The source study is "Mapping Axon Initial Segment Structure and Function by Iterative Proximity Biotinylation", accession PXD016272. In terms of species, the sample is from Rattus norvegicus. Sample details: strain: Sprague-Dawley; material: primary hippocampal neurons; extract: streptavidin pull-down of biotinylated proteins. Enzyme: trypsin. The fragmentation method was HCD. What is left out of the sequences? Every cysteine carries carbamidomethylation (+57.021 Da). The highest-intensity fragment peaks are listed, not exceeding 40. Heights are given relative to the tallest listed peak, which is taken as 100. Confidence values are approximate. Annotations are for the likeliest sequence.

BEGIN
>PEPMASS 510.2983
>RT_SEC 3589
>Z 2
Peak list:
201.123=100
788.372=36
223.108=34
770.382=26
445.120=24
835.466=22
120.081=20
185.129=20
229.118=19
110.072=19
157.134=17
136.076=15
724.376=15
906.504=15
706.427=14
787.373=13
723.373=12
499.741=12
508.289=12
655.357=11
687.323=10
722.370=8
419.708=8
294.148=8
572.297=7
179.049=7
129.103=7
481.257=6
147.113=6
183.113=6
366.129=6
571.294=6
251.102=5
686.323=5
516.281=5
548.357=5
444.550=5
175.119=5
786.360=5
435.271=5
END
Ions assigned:
175.119 y1
435.271 y3
548.357 y4
706.427 y6
835.466 y7
906.504 y8
185.129 b2
157.134 a2
120.081 imm F
Interpretation: IAESALIFR
Reliability: confident, 99%
Mods: none
Chemical formula: C47H78N12O13
Theoretical neutral mass: 1018.5811 Da
Explained intensity: 21%
Backbone bonds with an ion: 6 of 8
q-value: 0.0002
Neutral mass: 1018.582 Da
Order not shown by the fragments: S4-A5, I7-F8